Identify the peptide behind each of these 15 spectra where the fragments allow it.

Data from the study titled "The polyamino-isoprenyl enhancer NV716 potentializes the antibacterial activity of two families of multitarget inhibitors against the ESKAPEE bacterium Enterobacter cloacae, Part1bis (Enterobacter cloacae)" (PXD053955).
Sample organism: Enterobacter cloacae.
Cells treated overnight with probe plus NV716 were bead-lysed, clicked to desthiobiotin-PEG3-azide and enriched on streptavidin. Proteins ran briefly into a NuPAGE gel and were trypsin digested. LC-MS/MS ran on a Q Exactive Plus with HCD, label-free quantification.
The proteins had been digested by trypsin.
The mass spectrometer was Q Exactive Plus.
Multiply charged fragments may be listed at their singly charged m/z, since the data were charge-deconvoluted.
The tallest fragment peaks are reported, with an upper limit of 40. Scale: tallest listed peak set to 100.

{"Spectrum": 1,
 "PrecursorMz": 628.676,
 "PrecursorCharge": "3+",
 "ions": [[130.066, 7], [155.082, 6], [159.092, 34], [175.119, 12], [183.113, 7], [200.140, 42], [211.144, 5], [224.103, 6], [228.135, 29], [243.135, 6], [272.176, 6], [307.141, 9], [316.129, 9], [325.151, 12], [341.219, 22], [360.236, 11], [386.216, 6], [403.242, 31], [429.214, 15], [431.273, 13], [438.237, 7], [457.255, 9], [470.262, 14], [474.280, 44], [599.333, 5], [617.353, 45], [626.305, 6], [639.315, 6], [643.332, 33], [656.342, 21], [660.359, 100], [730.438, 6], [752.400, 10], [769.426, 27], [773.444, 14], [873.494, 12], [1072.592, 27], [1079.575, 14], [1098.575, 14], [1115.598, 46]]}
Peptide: NLIEWLPGSTIWAGK(carb)R [strong, 90%]
Peak annotations:
175.119 → y1
403.242 → y3
474.280 → y4
660.359 → y5
773.444 → y6
1115.598 → y10
228.135 → b2
341.219 → b3
470.262 → b4
656.342 → b5
769.426 → b6
386.216 → y3-NH3
457.255 → y4-NH3
643.332 → y5-NH3
1098.575 → y10-NH3
639.315 → b5-NH3
752.400 → b6-NH3
200.140 → a2
155.082 → PG internal
211.144 → LP internal
243.135 → IE internal
316.129 → EW internal
429.214 → IEW internal
159.092 → imm W

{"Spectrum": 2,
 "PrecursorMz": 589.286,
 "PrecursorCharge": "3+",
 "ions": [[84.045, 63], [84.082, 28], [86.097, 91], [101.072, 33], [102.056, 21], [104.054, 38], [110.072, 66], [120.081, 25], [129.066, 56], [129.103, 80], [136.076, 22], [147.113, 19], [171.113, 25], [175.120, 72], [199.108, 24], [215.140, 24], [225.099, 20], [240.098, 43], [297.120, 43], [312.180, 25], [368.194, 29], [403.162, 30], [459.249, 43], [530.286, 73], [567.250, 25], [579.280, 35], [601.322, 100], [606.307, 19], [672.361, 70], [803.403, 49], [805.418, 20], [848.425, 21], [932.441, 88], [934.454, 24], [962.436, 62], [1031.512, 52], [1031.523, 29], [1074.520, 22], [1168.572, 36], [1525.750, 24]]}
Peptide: RGK(carb)YGAEM(ox)IHPEYR [very weak, 20%]; else (carb)-RGKYGAEM(ox)IHPEYR [very weak, 15%]
The fragments leave the site open.
Peak annotations (first sequence):
175.120 → y1
805.418 → b7
368.194 → b3-NH3
530.286 → b4-H2O
934.454 → b8-H2O
84.045 → imm E-H2O
86.097 → imm L/I
102.056 → imm E
104.054 → imm M
110.072 → imm H
136.076 → imm Y

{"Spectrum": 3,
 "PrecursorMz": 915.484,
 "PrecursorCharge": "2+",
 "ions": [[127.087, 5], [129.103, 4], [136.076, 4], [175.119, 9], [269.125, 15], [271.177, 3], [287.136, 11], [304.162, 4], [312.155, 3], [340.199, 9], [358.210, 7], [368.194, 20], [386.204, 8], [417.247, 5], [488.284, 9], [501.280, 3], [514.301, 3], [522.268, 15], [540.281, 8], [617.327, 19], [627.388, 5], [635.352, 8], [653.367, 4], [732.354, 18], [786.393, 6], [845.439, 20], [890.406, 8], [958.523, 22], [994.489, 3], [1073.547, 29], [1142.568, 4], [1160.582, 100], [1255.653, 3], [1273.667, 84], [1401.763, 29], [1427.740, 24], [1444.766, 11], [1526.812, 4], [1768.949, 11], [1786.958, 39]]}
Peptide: AGGTVK(carb)LSDLLDEALER [strong, 90%]
Peak annotations:
175.119 → y1
304.162 → y2
417.247 → y3
488.284 → y4
617.327 → y5
732.354 → y6
845.439 → y7
958.523 → y8
1073.547 → y9
1160.582 → y10
1273.667 → y11
1444.766 → y12
287.136 → b4
386.204 → b5
1526.812 → b15
1142.568 → y10-H2O
1255.653 → y11-H2O
1427.740 → y12-NH3
269.125 → b4-H2O
368.194 → b5-H2O
540.281 → b6-NH3
653.367 → b7-NH3
358.210 → a5
271.177 → VK(carb) internal

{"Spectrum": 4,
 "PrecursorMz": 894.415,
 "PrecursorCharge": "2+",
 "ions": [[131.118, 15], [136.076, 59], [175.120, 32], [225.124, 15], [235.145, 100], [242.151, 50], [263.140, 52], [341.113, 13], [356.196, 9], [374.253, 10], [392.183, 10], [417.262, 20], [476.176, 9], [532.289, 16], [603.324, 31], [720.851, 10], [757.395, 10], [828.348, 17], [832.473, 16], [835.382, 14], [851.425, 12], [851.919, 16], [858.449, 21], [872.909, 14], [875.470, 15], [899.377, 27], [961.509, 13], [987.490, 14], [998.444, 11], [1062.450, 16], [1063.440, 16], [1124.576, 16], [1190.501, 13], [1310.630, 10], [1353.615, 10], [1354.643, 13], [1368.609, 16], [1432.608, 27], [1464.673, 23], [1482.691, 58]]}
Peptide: LQINQQYASM(ox)C(cam)TSAR isolated at M+1 [very strong, 99%]
Peak annotations:
175.120 → y1
828.348 → y7
899.377 → y8
1062.450 → y9
1190.501 → y10
1432.608 → y12
242.151 → b2
1353.615 → b11
835.382 → y8-CH4SO
998.444 → y9-CH4SO
1368.609 → y12-CH4SO
225.124 → b2-NH3
356.196 → QIN internal
136.076 → imm Y
1063.440 → y9 M+1

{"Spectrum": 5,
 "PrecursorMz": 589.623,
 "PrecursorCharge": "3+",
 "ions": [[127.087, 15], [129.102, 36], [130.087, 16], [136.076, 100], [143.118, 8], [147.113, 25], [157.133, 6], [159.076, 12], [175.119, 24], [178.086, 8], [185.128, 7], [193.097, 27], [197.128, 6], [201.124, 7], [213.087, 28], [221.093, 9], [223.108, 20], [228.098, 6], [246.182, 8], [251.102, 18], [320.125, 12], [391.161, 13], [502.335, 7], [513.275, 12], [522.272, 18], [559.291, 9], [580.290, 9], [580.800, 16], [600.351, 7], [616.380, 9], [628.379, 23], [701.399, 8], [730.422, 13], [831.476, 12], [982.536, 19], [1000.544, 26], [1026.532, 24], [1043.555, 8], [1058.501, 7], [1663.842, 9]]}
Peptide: YSSAISDPDTNAK(carb)QVK [strong, 85%]
Peak annotations:
147.113 → y1
246.182 → y2
616.380 → y5
730.422 → y6
831.476 → y7
1043.555 → y9
251.102 → b2
129.102 → y1-H2O
130.087 → y1-NH3
1026.532 → y9-NH3
513.275 → y9-H2O++
320.125 → b3-H2O
391.161 → b4-H2O
223.108 → a2
157.133 → AI-CO internal
159.076 → SA internal
185.128 → AI internal
201.124 → IS internal
213.087 → DP internal
136.076 → imm Y

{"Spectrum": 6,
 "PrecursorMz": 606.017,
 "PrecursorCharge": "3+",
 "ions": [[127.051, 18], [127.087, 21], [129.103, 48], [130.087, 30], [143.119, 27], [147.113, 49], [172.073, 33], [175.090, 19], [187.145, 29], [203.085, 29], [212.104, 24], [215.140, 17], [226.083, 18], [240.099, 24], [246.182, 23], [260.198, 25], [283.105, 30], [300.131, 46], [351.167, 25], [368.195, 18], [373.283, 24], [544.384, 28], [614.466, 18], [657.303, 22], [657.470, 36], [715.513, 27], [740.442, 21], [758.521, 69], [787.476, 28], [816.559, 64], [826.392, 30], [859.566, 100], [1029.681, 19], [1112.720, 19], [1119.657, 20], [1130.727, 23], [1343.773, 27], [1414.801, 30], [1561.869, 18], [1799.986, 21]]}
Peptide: GNQLAMATGLTTLK(carb)ILK [strong, 90%]
Peak annotations:
147.113 → y1
260.198 → y2
373.283 → y3
187.145 → y3++
544.384 → y4
657.470 → y5
758.521 → y6
859.566 → y7
1029.681 → y9
1130.727 → y10
172.073 → b2
300.131 → b3
129.103 → y1-H2O
130.087 → y1-NH3
1112.720 → y10-H2O
283.105 → b3-NH3
826.392 → b9-H2O
175.090 → AM-CO internal
203.085 → AM internal
215.140 → LT internal

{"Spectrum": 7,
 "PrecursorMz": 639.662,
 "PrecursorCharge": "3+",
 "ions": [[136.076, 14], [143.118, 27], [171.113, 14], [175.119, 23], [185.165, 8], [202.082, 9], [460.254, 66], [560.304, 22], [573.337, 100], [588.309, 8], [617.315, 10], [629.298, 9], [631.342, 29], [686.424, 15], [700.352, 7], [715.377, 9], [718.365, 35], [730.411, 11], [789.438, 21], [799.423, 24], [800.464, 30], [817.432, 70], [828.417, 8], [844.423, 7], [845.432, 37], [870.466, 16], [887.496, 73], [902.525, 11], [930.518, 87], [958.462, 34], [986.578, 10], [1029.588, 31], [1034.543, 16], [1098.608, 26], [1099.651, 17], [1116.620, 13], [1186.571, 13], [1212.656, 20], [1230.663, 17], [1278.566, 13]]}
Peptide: RQEVTTEGGLDVAGQLDK isolated at M+1 [strong, 90%]
Peak annotations:
560.304 → y5
631.342 → y6
730.411 → y7
845.432 → y8
715.377 → b6
844.423 → b7
958.462 → b9
1186.571 → b11
828.417 → y8-NH3

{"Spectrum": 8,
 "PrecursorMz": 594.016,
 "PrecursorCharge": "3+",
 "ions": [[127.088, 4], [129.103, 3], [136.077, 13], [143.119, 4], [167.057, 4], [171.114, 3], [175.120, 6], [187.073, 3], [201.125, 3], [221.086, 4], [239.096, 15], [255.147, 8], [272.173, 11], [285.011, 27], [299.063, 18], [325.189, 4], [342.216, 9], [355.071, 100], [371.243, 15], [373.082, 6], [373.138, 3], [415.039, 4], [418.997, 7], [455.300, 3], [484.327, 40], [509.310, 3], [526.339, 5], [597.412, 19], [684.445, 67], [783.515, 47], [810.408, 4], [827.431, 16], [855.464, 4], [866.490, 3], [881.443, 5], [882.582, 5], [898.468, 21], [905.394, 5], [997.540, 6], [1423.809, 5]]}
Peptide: GIK(carb)LAGEDAVVSLIVPR [moderate, 80%]; else (carb)-GIKLAGEDAVVSLIVPR [very weak, 10%]
The fragments leave the site open.
Peak annotations (first sequence):
175.120 → y1
272.173 → y2
371.243 → y3
484.327 → y4
597.412 → y5
684.445 → y6
783.515 → y7
882.582 → y8
171.114 → b2
342.216 → b3
455.300 → b4
526.339 → b5
827.431 → b8
898.468 → b9
997.540 → b10
255.147 → y2-NH3
325.189 → b3-NH3
509.310 → b5-NH3
810.408 → b8-NH3
881.443 → b9-NH3
143.119 → a2
187.073 → GE internal
201.125 → SL internal
373.138 → AGED internal

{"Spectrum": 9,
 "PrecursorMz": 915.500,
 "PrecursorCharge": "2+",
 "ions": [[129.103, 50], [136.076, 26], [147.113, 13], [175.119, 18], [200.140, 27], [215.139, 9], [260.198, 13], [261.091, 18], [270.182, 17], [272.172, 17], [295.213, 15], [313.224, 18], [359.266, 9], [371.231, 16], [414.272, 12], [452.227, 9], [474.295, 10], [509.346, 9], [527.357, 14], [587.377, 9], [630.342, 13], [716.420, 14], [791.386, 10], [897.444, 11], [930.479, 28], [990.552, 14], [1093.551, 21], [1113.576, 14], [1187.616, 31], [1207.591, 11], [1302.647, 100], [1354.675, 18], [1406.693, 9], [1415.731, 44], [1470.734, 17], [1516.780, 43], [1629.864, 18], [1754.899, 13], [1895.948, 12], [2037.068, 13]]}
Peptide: AKLTLN(deam)GDDAIELDVLK isolated at M+1 [strong, 90%]
Peak annotations:
147.113 → y1
260.198 → y2
359.266 → y3
474.295 → y4
587.377 → y5
716.420 → y6
1187.616 → y11
1302.647 → y12
1415.731 → y13
1516.780 → y14
1629.864 → y15
200.140 → b2
313.224 → b3
414.272 → b4
527.357 → b5
1113.576 → b11
1470.734 → b14
129.103 → y1-H2O
295.213 → b3-H2O
509.346 → b5-H2O
215.139 → LT internal

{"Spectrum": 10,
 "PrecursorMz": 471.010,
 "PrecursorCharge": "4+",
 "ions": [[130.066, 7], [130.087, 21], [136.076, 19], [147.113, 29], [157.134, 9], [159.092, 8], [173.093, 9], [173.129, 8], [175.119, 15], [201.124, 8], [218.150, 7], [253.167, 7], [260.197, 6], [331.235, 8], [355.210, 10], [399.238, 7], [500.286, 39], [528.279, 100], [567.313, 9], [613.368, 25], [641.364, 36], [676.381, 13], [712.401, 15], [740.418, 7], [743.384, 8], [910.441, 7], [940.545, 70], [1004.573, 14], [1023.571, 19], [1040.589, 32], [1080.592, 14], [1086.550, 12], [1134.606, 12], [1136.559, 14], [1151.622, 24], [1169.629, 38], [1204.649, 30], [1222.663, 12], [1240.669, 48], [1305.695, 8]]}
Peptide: none found

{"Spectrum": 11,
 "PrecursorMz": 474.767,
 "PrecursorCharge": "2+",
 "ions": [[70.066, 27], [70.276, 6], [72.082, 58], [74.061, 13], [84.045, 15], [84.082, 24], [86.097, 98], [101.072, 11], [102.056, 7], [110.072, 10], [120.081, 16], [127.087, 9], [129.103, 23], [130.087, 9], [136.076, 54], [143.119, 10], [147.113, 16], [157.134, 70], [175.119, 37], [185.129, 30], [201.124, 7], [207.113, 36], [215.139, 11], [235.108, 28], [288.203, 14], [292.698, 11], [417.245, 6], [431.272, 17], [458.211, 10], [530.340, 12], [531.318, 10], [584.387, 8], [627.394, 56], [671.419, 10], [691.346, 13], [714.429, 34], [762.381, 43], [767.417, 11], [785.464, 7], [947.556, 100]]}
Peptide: YASPAK(carb)LR [strong, 90%]
Peak annotations:
175.119 → y1
288.203 → y2
530.340 → y4
627.394 → y5
714.429 → y6
785.464 → y7
235.108 → b2
207.113 → a2
70.066 → imm P
86.097 → imm L/I
136.076 → imm Y

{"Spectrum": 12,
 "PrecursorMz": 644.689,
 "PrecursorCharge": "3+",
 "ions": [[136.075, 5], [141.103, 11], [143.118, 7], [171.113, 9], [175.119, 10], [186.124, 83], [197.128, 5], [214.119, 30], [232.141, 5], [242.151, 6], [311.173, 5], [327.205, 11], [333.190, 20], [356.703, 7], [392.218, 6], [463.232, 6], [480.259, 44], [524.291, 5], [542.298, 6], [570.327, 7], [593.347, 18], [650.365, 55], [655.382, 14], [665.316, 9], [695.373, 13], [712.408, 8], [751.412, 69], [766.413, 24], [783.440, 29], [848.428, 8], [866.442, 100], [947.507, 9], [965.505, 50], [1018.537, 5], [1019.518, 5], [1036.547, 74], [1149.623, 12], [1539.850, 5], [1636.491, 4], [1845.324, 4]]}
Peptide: (cam)-GVLTNLGAIAVDTGIFTGR [weak, 55%]
Peak annotations:
175.119 → y1
232.141 → y2
333.190 → y3
480.259 → y4
593.347 → y5
650.365 → y6
751.412 → y7
866.442 → y8
965.505 → y9
1036.547 → y10
1149.623 → y11
214.119 → b2
327.205 → b3
542.298 → b5
655.382 → b6
712.408 → b7
783.440 → b8
463.232 → y4-NH3
848.428 → y8-H2O
947.507 → y9-H2O
1018.537 → y10-H2O
1019.518 → y10-NH3
524.291 → b5-H2O
695.373 → b7-NH3
766.413 → b8-NH3
186.124 → a2
143.118 → LG-CO internal
171.113 → LG internal
242.151 → LGA internal

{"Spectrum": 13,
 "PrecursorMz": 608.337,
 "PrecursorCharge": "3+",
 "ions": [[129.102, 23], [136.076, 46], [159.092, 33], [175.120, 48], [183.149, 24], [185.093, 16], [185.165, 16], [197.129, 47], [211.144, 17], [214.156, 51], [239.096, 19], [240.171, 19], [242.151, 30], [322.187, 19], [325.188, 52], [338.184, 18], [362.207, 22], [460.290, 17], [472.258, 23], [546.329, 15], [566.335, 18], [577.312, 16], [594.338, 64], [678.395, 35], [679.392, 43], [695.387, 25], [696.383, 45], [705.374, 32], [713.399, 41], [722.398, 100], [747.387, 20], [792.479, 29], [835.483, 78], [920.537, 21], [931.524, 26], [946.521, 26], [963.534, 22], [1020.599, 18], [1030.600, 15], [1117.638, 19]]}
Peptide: QLPLNFFQIQTK(carb)FR [strong, 90%]
Peak annotations:
175.120 → y1
322.187 → y2
594.338 → y4
722.398 → y5
835.483 → y6
963.534 → y7
242.151 → b2
566.335 → b5
713.399 → b6
577.312 → y4-NH3
705.374 → y5-NH3
946.521 → y7-NH3
695.387 → b6-H2O
696.383 → b6-NH3
214.156 → a2
183.149 → LP-CO internal
211.144 → LP internal
325.188 → PLN internal
472.258 → PLNF internal
747.387 → PLNFFQ internal

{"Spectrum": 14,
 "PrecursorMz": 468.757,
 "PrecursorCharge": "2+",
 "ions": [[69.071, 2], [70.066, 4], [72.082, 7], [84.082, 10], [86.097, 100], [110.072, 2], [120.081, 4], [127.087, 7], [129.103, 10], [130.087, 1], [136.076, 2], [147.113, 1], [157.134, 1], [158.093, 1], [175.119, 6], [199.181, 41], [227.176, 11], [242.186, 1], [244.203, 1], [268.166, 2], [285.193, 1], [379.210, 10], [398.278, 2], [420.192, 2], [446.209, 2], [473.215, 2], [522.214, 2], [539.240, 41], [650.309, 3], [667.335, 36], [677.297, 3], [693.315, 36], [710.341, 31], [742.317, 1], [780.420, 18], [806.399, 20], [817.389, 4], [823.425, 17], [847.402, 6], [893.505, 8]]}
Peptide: ILK(carb)C(cam)GFR [strong, 85%]
Peak annotations:
175.119 → y1
379.210 → y3
539.240 → y4
710.341 → y5
823.425 → y6
227.176 → b2
398.278 → b3
158.093 → y1-NH3
522.214 → y4-NH3
693.315 → y5-NH3
806.399 → y6-NH3
199.181 → a2
285.193 → LK(carb) internal
86.097 → imm L/I
120.081 → imm F

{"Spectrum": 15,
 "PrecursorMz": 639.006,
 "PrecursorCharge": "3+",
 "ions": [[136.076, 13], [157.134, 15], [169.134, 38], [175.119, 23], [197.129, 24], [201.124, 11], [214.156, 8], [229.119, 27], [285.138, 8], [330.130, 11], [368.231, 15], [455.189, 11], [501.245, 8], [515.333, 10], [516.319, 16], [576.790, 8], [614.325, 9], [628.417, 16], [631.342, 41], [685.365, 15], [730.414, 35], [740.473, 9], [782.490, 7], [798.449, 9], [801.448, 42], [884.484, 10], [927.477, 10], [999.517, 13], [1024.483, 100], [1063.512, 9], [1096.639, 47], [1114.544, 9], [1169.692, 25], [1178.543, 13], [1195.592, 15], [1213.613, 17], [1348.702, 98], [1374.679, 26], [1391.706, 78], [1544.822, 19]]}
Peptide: LDVPVPVK(carb)PHSGNEIDR [very weak, 35%]
Peak annotations:
175.119 → y1
1024.483 → y9
1195.592 → y10
1391.706 → y12
229.119 → b2
1374.679 → y12-NH3
201.124 → a2
368.231 → PVK(carb) internal